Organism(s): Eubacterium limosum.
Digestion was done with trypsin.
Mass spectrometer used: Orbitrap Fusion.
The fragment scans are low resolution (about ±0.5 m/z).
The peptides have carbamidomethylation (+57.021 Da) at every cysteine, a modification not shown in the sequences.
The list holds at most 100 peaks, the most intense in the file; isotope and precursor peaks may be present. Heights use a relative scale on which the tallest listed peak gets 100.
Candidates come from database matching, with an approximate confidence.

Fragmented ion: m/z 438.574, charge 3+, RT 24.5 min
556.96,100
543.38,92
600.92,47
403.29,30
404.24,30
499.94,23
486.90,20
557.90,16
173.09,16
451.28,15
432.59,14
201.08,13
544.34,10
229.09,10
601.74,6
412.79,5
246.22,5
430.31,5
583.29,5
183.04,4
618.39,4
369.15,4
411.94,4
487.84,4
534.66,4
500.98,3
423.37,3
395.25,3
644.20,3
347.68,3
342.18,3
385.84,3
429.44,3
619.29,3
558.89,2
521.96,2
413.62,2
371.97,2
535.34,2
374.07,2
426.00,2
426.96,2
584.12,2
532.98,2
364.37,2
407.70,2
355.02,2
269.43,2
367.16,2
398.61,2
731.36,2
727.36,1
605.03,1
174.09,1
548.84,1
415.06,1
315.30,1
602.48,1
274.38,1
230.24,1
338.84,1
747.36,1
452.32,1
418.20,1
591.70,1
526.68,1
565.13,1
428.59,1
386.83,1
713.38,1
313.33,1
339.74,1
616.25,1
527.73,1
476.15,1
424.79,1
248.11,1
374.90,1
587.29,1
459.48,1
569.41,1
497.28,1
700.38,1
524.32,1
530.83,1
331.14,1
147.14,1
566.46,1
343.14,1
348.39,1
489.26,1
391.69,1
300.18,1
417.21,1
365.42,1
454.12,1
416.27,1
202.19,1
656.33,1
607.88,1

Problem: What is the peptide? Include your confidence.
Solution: IDLASARPDEVK
ID confidence: confident, 99%

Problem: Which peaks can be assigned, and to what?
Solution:
mz,ion
201.08,a2
229.09,b2 or y2-NH3
342.18,b3
412.79,b8++
432.59,prec-H2O+++
451.28,y8++
486.90,y9++
499.94,b5
500.98,b5 isotope
543.38,y10++
600.92,y11++

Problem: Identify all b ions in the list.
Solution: b3, b5 and b8.